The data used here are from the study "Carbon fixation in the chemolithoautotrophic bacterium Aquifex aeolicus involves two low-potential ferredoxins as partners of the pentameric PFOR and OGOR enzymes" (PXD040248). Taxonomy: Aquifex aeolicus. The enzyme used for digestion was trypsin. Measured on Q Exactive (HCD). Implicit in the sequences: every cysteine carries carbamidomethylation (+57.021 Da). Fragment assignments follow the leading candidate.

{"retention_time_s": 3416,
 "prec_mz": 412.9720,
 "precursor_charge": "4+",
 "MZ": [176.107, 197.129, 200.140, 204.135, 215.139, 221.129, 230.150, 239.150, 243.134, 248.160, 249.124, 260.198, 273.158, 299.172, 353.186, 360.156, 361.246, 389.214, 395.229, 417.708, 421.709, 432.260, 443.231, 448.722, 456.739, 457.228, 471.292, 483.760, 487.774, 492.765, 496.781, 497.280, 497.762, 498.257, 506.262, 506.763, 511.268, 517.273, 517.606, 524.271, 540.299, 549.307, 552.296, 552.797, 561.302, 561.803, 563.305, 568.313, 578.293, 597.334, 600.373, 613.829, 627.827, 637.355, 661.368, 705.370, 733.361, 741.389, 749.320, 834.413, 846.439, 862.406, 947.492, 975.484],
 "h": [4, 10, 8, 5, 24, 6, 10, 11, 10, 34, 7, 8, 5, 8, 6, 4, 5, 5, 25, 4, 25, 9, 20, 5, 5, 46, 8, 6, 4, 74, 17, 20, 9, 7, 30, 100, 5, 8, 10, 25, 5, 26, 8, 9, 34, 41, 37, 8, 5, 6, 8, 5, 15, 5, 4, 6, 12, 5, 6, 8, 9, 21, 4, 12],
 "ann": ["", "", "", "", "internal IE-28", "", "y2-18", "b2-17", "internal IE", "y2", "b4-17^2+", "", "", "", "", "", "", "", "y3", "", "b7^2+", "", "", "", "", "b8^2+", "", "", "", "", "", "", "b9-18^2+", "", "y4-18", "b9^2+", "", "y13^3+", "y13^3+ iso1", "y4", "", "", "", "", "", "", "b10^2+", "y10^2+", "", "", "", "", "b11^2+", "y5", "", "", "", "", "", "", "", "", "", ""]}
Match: VREEGDRAVIEFTK
Confidence: confident
PTMs: none | Elemental formula: C71H117N21O24 | Monoisotopic mass: 1647.8580 Da | Error: +0.5 ppm | Share of listed intensity explained: 47% | Protein match: Histidinol dehydrogenase (hisD, O66976) | Protein positions: 42-55 | Neutral mass: 1647.859 Da | Order not fixed by the main ion series: R2-E4, G5-R7, T13-K14